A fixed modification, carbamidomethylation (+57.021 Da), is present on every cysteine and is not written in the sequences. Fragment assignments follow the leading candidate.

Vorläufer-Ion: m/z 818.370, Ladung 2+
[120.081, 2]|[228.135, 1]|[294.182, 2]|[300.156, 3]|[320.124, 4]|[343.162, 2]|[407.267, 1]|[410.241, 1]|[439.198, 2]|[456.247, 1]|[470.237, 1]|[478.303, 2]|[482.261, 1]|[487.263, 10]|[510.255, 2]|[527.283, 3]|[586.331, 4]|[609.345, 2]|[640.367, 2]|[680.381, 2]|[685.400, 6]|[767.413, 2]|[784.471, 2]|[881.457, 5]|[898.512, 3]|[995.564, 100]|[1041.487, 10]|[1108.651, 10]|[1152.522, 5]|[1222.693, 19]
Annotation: y2 = 294.182, y3 = 407.267, y4 = 478.303, y5 = 609.345, y6 = 680.381, y7 = 767.413, y8 = 881.457, y9 = 1041.487, b3 = 320.124, y10-NH3 = 1152.522, imm F = 120.081
ID: FGDFQCNSAMALFK
Confidence: 99%
Mods: only the fixed ones | Molecular formula: C73H106N18O21S2 | Intensity explained: 18% | Bond coverage: 9 of 13 | Precursor neutral mass: 1634.725 Da

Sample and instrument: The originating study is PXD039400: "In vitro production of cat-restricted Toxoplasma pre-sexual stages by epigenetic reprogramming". The study's record names Homo sapiens and Toxoplasma gondii RH. The sample: strain: RH AP2XII-1 mAID / AP2XI-2 mAID; material: infected human foreskin fibroblast cells; genotype: AP2XII-1 and AP2XI-2 conditional double knockdown (auxin-inducible degron); treatment: indole-3-acetic acid (AP2 depletion); time: 48 h; medium: DMEM with 10% fetal bovine serum. The protease used was trypsin. The instrument was Q Exactive HF.